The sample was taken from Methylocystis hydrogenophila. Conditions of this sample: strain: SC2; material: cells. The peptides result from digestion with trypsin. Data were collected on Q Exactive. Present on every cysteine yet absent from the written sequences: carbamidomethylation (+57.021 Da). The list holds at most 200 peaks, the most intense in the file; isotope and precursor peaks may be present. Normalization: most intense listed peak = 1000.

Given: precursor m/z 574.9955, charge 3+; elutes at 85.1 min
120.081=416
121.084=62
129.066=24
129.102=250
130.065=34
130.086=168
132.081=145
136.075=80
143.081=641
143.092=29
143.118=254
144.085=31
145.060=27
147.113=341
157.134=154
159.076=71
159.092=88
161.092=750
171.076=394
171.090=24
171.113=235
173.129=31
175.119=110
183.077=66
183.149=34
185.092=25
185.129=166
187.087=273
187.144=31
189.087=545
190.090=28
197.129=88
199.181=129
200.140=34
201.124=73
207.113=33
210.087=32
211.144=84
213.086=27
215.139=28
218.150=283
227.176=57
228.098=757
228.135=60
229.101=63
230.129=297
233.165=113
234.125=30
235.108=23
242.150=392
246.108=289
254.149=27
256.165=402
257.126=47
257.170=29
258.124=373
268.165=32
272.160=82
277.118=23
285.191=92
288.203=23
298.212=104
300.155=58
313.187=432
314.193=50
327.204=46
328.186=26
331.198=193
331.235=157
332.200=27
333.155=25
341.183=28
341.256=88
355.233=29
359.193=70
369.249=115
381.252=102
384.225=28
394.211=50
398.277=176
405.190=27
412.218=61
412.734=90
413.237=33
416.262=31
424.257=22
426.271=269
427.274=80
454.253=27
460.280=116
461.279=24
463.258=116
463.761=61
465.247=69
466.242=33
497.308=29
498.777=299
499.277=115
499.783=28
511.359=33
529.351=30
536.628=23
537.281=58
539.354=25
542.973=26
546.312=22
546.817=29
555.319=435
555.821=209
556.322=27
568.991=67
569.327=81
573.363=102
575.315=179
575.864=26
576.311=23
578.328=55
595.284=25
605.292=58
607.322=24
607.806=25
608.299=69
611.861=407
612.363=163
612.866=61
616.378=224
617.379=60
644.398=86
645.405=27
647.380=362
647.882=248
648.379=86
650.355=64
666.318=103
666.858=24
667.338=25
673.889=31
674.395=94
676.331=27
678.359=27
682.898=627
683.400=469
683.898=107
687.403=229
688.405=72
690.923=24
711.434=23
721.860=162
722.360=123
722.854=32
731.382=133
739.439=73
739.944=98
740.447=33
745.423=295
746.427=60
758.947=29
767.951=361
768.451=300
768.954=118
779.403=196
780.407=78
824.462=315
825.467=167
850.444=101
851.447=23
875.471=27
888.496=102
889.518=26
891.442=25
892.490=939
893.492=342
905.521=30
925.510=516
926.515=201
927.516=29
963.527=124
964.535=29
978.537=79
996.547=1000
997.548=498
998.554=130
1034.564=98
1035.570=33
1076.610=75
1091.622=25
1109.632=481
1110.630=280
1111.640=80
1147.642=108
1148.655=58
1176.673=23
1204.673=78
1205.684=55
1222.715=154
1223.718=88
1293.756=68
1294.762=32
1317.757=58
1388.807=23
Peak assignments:
129.102: y1-18
130.086: y1-17
143.081: int(AA)
143.118: int(GL-28)
144.085: int(AA) 13C
147.113: y1
157.134: int(LA-28)
159.076: int(TG)
161.092: a2
171.076: b2-18
171.113: int(GL)
185.129: int(LA)
189.087: b2
190.090: b2 13C
199.181: int(LI-28)
200.140: y2-18
201.124: y2-17
218.150: y2
227.176: int(LI)
228.098: b3-18
228.135: int(NL)
229.101: b3-18 13C
242.150: int(GLA)
246.108: b3
254.149: int(TGL-18)
256.165: int(LAA)
257.170: int(LAA) 13C
272.160: int(TGL)
298.212: int(ALI)
313.187: int(GLAA)
314.193: int(GLAA) 13C
331.198: a4
331.235: y3
332.200: a4 13C
341.183: b4-18
359.193: b4
369.249: int(LAAL)
412.218: b5-18
412.734: y7^2
413.237: y7^2 13C
454.253: y8-18^2
460.280: y4
461.279: y4 13C
463.258: y8^2
463.761: y8^2 13C
466.242: int(THNL)
498.777: y9^2
499.277: y9^2 13C
499.783: y9^2 13C2
546.312: y10-18^2
546.817: y10-18^2 13C
555.319: y10^2
555.821: y10^2 13C
556.322: y10^2 13C2
568.991: parent-18^3
569.327: parent-18^3 13C
573.363: y5
611.861: y11^2
612.363: y11^2 13C
612.866: y11^2 13C2
647.380: y12^2
647.882: y12^2 13C
648.379: y12^2 13C2
673.889: y13-18^2
682.898: y13^2
683.400: y13^2 13C
683.898: y13^2 13C2
687.403: y6
688.405: y6 13C
739.439: y14^2
739.944: y14^2 13C
740.447: y14^2 13C2
758.947: y15-18^2
767.951: y15^2
768.451: y15^2 13C
768.954: y15^2 13C2
824.462: y7
825.467: y7 13C
925.510: y8
926.515: y8 13C
927.516: y8 13C2
978.537: y9-18
996.547: y9
997.548: y9 13C
998.554: y9 13C2
1091.622: y10-18
1109.632: y10
1110.630: y10 13C
1111.640: y10 13C2
1222.715: y11
1223.718: y11 13C
1293.756: y12
1294.762: y12 13C
Possible identities: {"STGLAALIATHNLELAK": "99%"}
Mods: none | Elemental formula: C76H131N21O24 | Mass error: -1.7 ppm | Explained intensity: 67% | Cleavages seen: 15 of 16 | Order not shown by the fragments: S1-T2